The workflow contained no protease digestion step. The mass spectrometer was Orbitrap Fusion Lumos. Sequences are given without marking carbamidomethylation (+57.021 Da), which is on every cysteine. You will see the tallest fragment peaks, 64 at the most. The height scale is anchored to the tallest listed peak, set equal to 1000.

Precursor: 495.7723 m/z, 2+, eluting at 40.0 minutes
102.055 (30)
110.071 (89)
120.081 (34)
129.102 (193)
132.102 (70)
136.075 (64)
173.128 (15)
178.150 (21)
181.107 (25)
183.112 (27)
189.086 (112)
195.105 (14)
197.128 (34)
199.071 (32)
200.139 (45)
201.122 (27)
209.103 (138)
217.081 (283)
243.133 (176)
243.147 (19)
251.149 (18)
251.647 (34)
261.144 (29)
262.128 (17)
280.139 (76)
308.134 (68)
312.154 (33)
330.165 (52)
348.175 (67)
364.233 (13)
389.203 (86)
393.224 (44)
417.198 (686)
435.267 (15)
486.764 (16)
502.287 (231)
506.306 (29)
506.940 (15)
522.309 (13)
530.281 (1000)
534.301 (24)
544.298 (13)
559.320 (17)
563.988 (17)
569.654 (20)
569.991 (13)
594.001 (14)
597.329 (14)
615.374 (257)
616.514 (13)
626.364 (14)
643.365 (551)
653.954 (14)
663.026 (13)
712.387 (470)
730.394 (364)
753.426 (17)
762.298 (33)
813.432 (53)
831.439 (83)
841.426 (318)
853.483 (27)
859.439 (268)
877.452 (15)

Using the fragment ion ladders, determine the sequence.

Neutral mass 989.530 Da (precursor m/z 495.7723, 2+).

y ladder as read from the C-terminus, with water plus a proton (19.018) as the base:
y1 132.102: +113.084 = L/I
y2 261.144: +129.042 = E
y3 348.175: +87.031 = S
What is left from the last y ion to MH+: 642.36 = an open gap

For the b series, read from the N-terminus and start from a proton (1.007):
b2 209.103: +208.096 = possibly A + H
b3 280.139: +71.036 = A
b4 417.198: +137.059 = H
b5 530.281: +113.083 = L/I
b6 643.365: +113.084 = L/I
b7 730.394: +87.029 = S
b8 859.439: +129.045 = E
MH+ minus water minus the last b ion: 113.09 = L/I

Sequence with mass gaps: [gap 208.096]AHLLSEL. I and L are not distinguished.

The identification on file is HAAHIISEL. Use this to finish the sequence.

HA accounts for the 208.096 gap (calc. 208.096).
The whole peptide comes to 989.529 Da, against 989.530 measured.

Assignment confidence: confident
Ions assigned: 102.055 E immonium; 110.071 H immonium; 132.102 y1; 173.128 IS-CO internal; 181.107 a2; 183.112 IS-H2O internal; 189.086 SE-CO internal; 199.071 SE-H2O internal; 201.122 IS internal; 209.103 b2; 217.081 SE internal; 243.133 y2-H2O; 251.149 HI internal; 261.144 y2; 262.128 b3-H2O; 280.139 b3; 330.165 y3-H2O; 348.175 y3; 364.233 HII internal; 389.203 a4; 393.224 AAHI internal; 417.198 b4; 435.267 AHII internal; 486.764 p-H2O++; 502.287 a5; 530.281 b5; 615.374 a6; 643.365 b6; 712.387 b7-H2O; 730.394 b7; 831.439 a8; 841.426 b8-H2O; 859.439 b8